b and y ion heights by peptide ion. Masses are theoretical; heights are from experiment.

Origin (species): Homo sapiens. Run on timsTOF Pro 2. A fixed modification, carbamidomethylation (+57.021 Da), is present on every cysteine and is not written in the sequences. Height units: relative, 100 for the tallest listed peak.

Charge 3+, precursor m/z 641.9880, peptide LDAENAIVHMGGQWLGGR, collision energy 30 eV
(229.118 21) <b2>;(294.666 52) <y5^2>;(402.246 21) <y4>;(429.198 22) <b4>;(543.241 40) <b5>;(549.767 65) <y10^2>
(599.301 32) <y11^2>;(614.278 40) <b6>;(655.843 48) <y12^2>;(691.362 31) <y13^2>;(727.362 25) <b7>;(748.383 64) <y14^2>
(761.859 53) <b14^2>;(812.904 54) <y15^2>;(830.427 33) <y8>;(848.423 33) <y16^2>;(905.936 59) <y17^2>;(961.467 100) <y9>
(1094.530 62) <b10>;(1098.526 60) <y10>;(1197.595 45) <y11>;(1336.631 10) <b13>;(1381.716 9) <y13>;(1495.759 10) <y14>

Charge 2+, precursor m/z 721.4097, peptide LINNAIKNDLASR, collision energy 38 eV
(333.188 12) <y3>;(341.218 25) <b3>;(446.272 55) <y4>;(526.298 96) <b5>;(561.299 49) <y5>;(675.342 47) <y6>
(803.437 100) <y7>;(916.521 58) <y8>;(987.558 55) <y9>;(996.547 13) <b9>;(1101.601 29) <y10>;(1215.644 24) <y11>

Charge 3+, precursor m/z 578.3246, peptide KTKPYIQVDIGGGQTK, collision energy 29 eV
(147.113 7) <y1>;(230.150 15) <b2>;(248.160 19) <y2>;(358.245 10) <b3>;(366.226 5) <b6^2>;(376.219 5) <y3>
(430.255 11) <b7^2>;(433.241 13) <y4>;(455.298 1) <b4>;(479.790 5) <b8^2>;(490.262 23) <y5>;(501.764 7) <y10^2>
(537.303 17) <b9^2>;(547.283 100) <y6>;(593.845 2) <b10^2>;(618.361 9) <b5>;(622.356 1) <b11^2>;(639.838 2) <y12^2>
(660.367 66) <y7>;(688.364 5) <y13^2>;(731.445 13) <b6>;(743.407 6) <b14^2>;(752.412 5) <y14^2>;(775.394 35) <y8>
(793.930 5) <b15^2>;(802.936 1) <y15^2>;(859.504 10) <b7>;(874.463 20) <y9>;(958.572 2) <b8>;(1002.521 5) <y10>
(1073.599 15) <b9>;(1115.605 2) <y11>;(1186.683 6) <b10>;(1278.669 3) <y12>;(1375.722 1) <y13>